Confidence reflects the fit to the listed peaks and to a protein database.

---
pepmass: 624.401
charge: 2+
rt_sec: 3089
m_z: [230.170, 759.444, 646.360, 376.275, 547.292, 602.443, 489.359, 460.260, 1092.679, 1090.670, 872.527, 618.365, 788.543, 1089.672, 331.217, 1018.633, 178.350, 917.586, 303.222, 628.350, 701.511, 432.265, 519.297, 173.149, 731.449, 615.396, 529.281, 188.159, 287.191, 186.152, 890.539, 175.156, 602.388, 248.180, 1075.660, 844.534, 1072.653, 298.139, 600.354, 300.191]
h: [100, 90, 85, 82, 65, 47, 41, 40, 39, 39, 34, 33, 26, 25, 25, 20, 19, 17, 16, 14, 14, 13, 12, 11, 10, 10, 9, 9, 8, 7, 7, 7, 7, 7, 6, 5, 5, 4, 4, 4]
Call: [TMT6plex]-TESVLIK[TMT6plex]
Match confidence: firm, 99%
Molecular formula: C51[13C]8H104N10[15N]2O16
Order taken from the database: none
Matched peaks:
| m/z | ion |
|---|---|
| 230.170 | tag ion |
| 300.191 | internal SVL |
| 303.222 | a1+ |
| 331.217 | b1+ |
| 376.275 | y1+ |
| 432.265 | a2+ |
| 460.260 | b2+ |
| 489.359 | y2+ |
| 519.297 | a3+ |
| 529.281 | b3-H2O+ |
| 547.292 | b3+ |
| 602.443 | y3+ |
| 615.396 | p-H2O++ |
| 618.365 | a4+ |
| 628.350 | b4-H2O+ |
| 646.360 | b4+ |
| 701.511 | y4+ |
| 731.449 | a5+ |
| 759.444 | b5+ |
| 788.543 | y5+ |
| 844.534 | a6+ |
| 872.527 | b6+ |
| 917.586 | y6+ |

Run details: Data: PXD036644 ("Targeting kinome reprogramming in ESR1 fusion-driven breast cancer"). Species in the dataset: Homo sapiens and Mus musculus. Sample details: material: patient-derived xenograft tumor; clinical group: ER-positive breast cancer; fraction: 05. Protease used: trypsin. Instrument = LTQ Orbitrap; fragmentation = HCD.